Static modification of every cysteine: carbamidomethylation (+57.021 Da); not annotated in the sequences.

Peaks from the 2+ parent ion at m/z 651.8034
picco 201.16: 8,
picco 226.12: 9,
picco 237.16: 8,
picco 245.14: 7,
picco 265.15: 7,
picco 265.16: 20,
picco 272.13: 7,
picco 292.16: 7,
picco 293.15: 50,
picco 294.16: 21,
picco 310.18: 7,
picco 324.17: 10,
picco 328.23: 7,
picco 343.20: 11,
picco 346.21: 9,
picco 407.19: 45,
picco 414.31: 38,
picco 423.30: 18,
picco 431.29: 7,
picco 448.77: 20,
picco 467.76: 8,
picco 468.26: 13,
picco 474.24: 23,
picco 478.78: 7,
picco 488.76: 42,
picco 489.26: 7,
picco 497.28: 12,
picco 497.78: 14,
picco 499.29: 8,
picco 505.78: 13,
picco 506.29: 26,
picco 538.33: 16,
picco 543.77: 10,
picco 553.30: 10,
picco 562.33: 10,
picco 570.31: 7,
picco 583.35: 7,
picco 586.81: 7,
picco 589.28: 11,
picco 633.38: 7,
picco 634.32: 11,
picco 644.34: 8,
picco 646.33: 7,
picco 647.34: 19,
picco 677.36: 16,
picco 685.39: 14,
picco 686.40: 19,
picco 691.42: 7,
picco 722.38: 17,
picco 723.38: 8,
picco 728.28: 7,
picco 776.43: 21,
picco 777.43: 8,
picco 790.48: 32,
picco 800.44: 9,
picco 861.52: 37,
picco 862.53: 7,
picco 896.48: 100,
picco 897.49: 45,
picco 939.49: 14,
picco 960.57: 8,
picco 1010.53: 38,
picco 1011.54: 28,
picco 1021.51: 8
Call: YENPNFDYLK, 99%
Monoisotopic mass: 1301.5928 Da
Error: -0.4 ppm
Share of listed intensity explained: 40%
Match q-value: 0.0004
Protein's organism: Saccharomyces cerevisiae
Stretches of unproven order: P4-N5, Y8-K10
Peak assignments:
picco 201.16: 8 <?>,
picco 226.12: 9 <?>,
picco 237.16: 8 <?>,
picco 245.14: 7 <?>,
picco 265.15: 7 <?>,
picco 265.16: 20 <a2+>,
picco 272.13: 7 <?>,
picco 292.16: 7 <?>,
picco 293.15: 50 <b2+>,
picco 294.16: 21 <?>,
picco 310.18: 7 <?>,
picco 324.17: 10 <?>,
picco 328.23: 7 <?>,
picco 343.20: 11 <y5++>,
picco 346.21: 9 <?>,
picco 407.19: 45 <b3+>,
picco 414.31: 38 <?>,
picco 423.30: 18 <y3+>,
picco 431.29: 7 <?>,
picco 448.77: 20 <y7++>,
picco 467.76: 8 <?>,
picco 468.26: 13 <?>,
picco 474.24: 23 <?>,
picco 478.78: 7 <?>,
picco 488.76: 42 <?>,
picco 489.26: 7 <?>,
picco 497.28: 12 <?>,
picco 497.78: 14 <?>,
picco 499.29: 8 <?>,
picco 505.78: 13 <y8++>,
picco 506.29: 26 <?>,
picco 538.33: 16 <y4+>,
picco 543.77: 10 <?>,
picco 553.30: 10 <?>,
picco 562.33: 10 <?>,
picco 570.31: 7 <y9++>,
picco 583.35: 7 <?>,
picco 586.81: 7 <?>,
picco 589.28: 11 <?>,
picco 633.38: 7 <?>,
picco 634.32: 11 <?>,
picco 644.34: 8 <?>,
picco 646.33: 7 <?>,
picco 647.34: 19 <?>,
picco 677.36: 16 <?>,
picco 685.39: 14 <y5+>,
picco 686.40: 19 <?>,
picco 691.42: 7 <?>,
picco 722.38: 17 <?>,
picco 723.38: 8 <?>,
picco 728.28: 7 <?>,
picco 776.43: 21 <?>,
picco 777.43: 8 <?>,
picco 790.48: 32 <?>,
picco 800.44: 9 <?>,
picco 861.52: 37 <?>,
picco 862.53: 7 <?>,
picco 896.48: 100 <y7+>,
picco 897.49: 45 <y7+ M+1>,
picco 939.49: 14 <?>,
picco 960.57: 8 <?>,
picco 1010.53: 38 <y8+>,
picco 1011.54: 28 <y8+ M+1>,
picco 1021.51: 8 <?>

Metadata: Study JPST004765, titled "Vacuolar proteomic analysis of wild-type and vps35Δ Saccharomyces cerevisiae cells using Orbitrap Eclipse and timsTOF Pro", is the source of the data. The sample derives from Saccharomyces cerevisiae. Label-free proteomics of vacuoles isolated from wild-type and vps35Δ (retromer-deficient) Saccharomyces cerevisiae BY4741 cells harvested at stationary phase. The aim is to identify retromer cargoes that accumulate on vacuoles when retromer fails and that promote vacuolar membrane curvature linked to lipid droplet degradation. Sample details: strain: BY4741; material: isolated vacuoles; genotype: vps35 deletion; time: stationary phase. Proteins were subjected to digestion with trypsin. Fragments were measured at unit resolution, so match them within 0.5 m/z.